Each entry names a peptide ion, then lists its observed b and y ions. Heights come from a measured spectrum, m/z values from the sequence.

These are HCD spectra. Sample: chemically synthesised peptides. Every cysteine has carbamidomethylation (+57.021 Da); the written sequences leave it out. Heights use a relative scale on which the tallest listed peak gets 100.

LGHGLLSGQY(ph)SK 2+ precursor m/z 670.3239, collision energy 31
147.113(6) "y(1)"
171.113(1) "b(2)"
234.145(9) "y(2)"
308.172(37) "b(3)"
365.193(19) "b(4)"
477.174(13) "y(3)"
478.277(28) "b(5)"
553.755(2) "b(10)²⁺"
585.271(100) "y(10)²⁺"
591.361(18) "b(6)"
605.233(3) "y(4)"
613.782(25) "y(11)²⁺"
662.255(27) "y(5)"
678.393(5) "b(7)"
735.415(2) "b(8)"
749.287(45) "y(6)"
862.371(33) "y(7)"
863.473(2) "b(9)"
975.455(16) "y(8)"
1032.476(55) "y(9)"
1106.503(4) "b(10)"
1169.535(1) "y(10)"
1193.535(2) "b(11)"
1226.557(3) "y(11)"

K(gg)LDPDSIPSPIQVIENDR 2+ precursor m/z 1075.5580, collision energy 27
175.119(3) "y(1)"
290.146(1) "y(2)"
356.229(7) "b(2)"
404.189(4) "y(3)"
471.256(32) "b(3)"
533.231(5) "y(4)"
634.336(2) "y(11)²⁺"
646.315(7) "y(5)"
683.336(5) "b(5)"
745.384(4) "y(6)"
770.368(6) "b(6)"
840.434(7) "y(15)²⁺"
873.442(4) "y(7)"
883.452(46) "b(7)"
897.947(1) "y(16)²⁺"
980.505(1) "b(8)"
1067.537(6) "b(9)"
1083.579(10) "y(9)"
1170.611(4) "y(10)"
1267.664(100) "y(11)"
1277.674(2) "b(11)"
1380.748(5) "y(12)"
1405.732(1) "b(12)"
1467.780(7) "y(13)"
1504.801(2) "b(13)"
1582.807(1) "y(14)"
1617.885(3) "b(14)"
1679.860(20) "y(15)"
1794.887(6) "y(16)"

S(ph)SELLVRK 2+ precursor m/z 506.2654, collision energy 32
147.113(8) "y(1)"
255.038(3) "b(2)"
258.187(1) "y(4)²⁺"
303.214(13) "y(2)"
314.729(7) "y(5)²⁺"
379.250(6) "y(6)²⁺"
384.080(9) "b(3)"
402.282(30) "y(3)"
422.766(10) "y(7)²⁺"
515.366(60) "y(4)"
628.450(100) "y(5)"
757.493(12) "y(6)"
844.525(8) "y(7)"

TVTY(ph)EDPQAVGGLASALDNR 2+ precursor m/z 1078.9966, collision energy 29
201.123(2) "b(2)"
289.162(15) "y(2)"
302.171(4) "b(3)"
404.189(8) "y(3)"
517.273(4) "y(4)"
545.201(3) "b(4)"
588.310(9) "y(5)"
674.243(8) "b(5)"
675.342(15) "y(6)"
684.865(8) "y(14)²⁺"
746.379(19) "y(7)"
789.270(19) "b(6)"
916.485(8) "y(9)"
973.506(100) "y(10)"
1014.382(3) "b(8)"
1072.575(30) "y(11)"
1085.419(11) "b(9)"
1143.612(25) "y(12)"
1184.487(9) "b(10)"
1271.670(4) "y(13)"
1368.723(61) "y(14)"
1483.750(16) "y(15)"
1612.792(4) "y(16)"